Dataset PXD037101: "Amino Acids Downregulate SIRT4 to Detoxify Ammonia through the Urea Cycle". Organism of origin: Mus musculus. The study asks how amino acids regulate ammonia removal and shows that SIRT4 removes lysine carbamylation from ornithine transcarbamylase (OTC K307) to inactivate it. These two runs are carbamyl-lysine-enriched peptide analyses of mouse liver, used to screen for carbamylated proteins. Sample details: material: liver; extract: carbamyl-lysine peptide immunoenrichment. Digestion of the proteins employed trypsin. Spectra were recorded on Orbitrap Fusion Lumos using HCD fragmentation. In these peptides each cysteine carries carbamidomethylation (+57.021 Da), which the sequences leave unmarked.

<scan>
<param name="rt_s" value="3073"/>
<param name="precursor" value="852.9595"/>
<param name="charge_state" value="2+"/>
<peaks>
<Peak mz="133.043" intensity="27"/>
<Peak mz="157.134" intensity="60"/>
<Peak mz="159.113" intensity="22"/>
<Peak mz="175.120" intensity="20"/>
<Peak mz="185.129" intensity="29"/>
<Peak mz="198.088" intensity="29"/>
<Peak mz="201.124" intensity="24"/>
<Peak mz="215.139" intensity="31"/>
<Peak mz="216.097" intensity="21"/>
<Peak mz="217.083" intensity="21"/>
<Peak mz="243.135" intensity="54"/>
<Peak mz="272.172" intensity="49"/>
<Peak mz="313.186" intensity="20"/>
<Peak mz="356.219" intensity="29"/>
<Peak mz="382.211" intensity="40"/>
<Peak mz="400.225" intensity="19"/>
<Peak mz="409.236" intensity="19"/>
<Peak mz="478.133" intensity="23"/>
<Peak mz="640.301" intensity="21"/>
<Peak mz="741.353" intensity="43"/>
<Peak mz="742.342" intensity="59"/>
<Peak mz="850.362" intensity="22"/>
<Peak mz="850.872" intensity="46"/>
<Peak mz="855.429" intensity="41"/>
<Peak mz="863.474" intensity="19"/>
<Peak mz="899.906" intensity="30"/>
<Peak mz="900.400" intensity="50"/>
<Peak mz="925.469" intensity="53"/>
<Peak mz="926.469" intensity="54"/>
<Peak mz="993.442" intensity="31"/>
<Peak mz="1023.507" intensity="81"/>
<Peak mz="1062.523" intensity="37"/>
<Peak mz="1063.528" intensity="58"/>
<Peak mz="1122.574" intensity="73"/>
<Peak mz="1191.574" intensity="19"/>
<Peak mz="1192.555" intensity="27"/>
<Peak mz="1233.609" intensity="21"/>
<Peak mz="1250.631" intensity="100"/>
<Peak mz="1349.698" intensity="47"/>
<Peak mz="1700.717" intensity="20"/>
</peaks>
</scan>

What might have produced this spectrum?
* ELLVQVCQFSNVLR, probability 0.99

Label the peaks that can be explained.
y1 = 175.12, y7 = 863.47, y8 = 1023.51, y9 = 1122.57, y10 = 1250.63, y11 = 1349.70, b2 = 243.14, b3 = 356.22, y10-NH3 = 1233.61, a2 = 215.14, imm(C(cam)) = 133.04
Looks chimeric with: AIQSLTDTCSDDLSVVTDCMEHALTACHPR/4 at m/z 851.63, with b2 = 185.13, y2 = 272.17, b3 = 313.19, y5 = 640.30, y6 = 741.35, y8 = 925.47, y9 = 1062.52, y10 = 1191.57